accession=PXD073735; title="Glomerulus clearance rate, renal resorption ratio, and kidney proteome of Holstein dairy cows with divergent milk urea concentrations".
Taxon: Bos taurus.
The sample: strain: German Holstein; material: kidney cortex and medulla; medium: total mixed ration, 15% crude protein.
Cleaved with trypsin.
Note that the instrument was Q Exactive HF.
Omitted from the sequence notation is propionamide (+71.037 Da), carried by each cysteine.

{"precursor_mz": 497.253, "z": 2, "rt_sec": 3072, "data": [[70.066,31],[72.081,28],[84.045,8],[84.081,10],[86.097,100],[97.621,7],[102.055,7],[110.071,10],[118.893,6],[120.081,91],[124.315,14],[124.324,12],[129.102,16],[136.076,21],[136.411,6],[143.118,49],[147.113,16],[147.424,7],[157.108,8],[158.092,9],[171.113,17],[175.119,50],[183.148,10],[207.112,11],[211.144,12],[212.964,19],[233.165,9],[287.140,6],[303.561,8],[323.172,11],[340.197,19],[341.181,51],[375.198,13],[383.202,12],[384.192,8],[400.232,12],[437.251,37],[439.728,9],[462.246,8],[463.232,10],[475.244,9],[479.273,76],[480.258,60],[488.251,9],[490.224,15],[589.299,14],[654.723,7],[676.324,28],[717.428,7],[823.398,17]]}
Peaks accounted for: 175.119 -> y_1 +R, 375.198 -> y_3 +AE, 490.224 -> y_4 +D, 589.299 -> y_5 +V, 676.324 -> y_6 +S, 823.398 -> y_7 +F, 171.113 -> b_2 +GL, 157.108 -> y_1-H2O, 158.092 -> y_1-NH3, 287.140 -> y_2-NH3, 143.118 -> a_2, 488.251 -> precursor-H2O(2+), 72.081 -> imm. V, 84.045 -> imm. E-H2O, 86.097 -> imm. L/I, 102.055 -> imm. E, 120.081 -> imm. F
Possible peptides:
- GLFSVDAER (99%)
Cleavages seen: 6 of 8
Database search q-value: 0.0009
Species: Bos taurus
Measured neutral mass: 992.491 Da
Stretches of unproven order: G1-L2, A7-E8